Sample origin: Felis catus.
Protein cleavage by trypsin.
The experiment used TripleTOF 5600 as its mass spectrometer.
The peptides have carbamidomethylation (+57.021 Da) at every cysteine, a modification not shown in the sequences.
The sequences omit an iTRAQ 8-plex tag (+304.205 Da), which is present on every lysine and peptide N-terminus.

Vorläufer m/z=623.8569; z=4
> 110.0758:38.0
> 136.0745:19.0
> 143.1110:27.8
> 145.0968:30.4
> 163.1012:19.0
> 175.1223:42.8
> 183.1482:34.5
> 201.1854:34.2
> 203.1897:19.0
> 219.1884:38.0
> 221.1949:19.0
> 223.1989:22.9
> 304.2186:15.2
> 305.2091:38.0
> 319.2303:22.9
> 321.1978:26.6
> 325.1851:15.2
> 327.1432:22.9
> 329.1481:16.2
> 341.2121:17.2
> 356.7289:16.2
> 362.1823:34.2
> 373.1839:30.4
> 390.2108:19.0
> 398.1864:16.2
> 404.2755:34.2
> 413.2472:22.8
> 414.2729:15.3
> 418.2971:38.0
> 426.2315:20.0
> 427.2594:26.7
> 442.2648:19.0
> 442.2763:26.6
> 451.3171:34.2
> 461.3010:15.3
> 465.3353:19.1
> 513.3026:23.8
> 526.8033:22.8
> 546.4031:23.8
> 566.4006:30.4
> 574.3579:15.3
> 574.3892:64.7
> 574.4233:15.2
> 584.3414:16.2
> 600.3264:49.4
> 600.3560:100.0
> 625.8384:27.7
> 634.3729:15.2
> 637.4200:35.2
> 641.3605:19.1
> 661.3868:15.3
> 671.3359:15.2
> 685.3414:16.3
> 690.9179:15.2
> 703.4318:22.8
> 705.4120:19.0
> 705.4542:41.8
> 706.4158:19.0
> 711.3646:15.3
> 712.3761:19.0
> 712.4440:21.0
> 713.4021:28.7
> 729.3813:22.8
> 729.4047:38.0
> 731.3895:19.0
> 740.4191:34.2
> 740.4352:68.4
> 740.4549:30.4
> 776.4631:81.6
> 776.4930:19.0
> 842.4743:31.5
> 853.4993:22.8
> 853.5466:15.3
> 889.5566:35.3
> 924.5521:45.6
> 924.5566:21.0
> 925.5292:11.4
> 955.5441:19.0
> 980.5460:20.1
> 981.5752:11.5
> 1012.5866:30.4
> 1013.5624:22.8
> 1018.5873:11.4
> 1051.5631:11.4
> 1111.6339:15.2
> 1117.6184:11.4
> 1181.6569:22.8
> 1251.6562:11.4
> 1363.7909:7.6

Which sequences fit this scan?
#1 HAAGVLAQESLVGLLEPINTR, probability 0.99

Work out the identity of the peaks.
175.1223 -> y1, 325.1851 -> internal PIN, 329.1481 -> internal AQE, 373.1839 -> y3-17, 390.2108 -> y3, 414.2729 -> a1, 426.2315 -> internal PINT, 427.2594 -> b6^2, 442.2763 -> b1, 513.3026 -> b2, 526.8033 -> b8^2, 584.3414 -> b3, 600.3560 -> y5, 625.8384 -> b10-18^2, 641.3605 -> b4, 711.3646 -> y6-18, 712.3761 -> y6-17, 712.4440 -> a5, 729.3813 -> y6, 740.4352 -> b5, 842.4743 -> y7, 924.5566 -> b7, 955.5441 -> y8, 1012.5866 -> y9, 1111.6339 -> y10, 1181.6569 -> b9, 1251.6562 -> b10-17